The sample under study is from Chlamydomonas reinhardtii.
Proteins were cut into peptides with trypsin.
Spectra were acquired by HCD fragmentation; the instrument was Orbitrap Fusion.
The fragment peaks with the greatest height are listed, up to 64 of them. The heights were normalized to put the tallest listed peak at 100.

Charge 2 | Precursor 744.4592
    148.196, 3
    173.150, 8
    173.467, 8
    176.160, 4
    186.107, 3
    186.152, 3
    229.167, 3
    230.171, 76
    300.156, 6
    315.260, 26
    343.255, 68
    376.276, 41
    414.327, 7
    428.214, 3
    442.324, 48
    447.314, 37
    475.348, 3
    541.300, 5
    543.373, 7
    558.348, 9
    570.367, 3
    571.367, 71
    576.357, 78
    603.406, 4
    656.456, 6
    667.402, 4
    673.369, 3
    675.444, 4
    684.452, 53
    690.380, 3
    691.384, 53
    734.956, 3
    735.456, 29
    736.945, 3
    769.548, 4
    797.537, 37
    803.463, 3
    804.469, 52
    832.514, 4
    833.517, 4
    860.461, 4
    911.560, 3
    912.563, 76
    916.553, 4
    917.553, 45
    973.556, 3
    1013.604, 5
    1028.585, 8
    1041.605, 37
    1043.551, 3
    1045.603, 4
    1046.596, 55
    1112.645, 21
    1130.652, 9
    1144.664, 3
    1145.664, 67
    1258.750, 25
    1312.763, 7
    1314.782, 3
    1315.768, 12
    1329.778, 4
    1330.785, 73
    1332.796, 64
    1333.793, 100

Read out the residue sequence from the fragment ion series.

With a charge of 2+, the precursor at m/z 744.4592 amounts to 1486.904 Da as a neutral molecule.

From a start of water plus a proton (19.018), the y ions read from the C-terminal end:
y1 376.276: +357.258 = K(+229.16)
y2 447.314: +71.038 = A
y3 576.357: +129.043 = E
y4 691.384: +115.027 = D
y5 804.469: +113.085 = L/I
y6 917.553: +113.084 = L/I
y7 1046.596: +129.043 = E
y8 1145.664: +99.068 = V
Beyond the last y ion, up to the whole peptide (MH+): 342.25 = L/I with the terminal +229.16

Stepping through the b ions from the N-terminus, beginning from a proton (1.007):
b1 343.255: +342.248 = L/I with the terminal +229.16
b2 442.324: +99.069 = V
b3 571.367: +129.043 = E
b4 684.452: +113.085 = L/I
b5 797.537: +113.085 = L/I
b6 912.563: +115.026 = D
b7 1041.605: +129.042 = E
b8 1112.645: +71.040 = A
From the last b ion up to MH+ less water: 357.26 = K(+229.16)

Result: [TMT6plex]-LVELLDEAK[TMT6plex], 1486.901 Da (calculated). These steps cannot tell L from I.

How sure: 0.99
Marked peaks: 230.171 intact tag, 315.260 a1, 343.255 b1, 376.276 y1, 414.327 a2, 442.324 b2, 447.314 y2, 543.373 a3, 558.348 y3-H2O, 571.367 b3, 576.357 y3, 656.456 a4, 673.369 y4-H2O, 684.452 b4, 691.384 y4, 735.456 parent-H2O++, 797.537 b5, 804.469 y5, 912.563 b6, 917.553 y6, 1013.604 a7, 1028.585 y7-H2O, 1041.605 b7, 1046.596 y7, 1112.645 b8, 1145.664 y8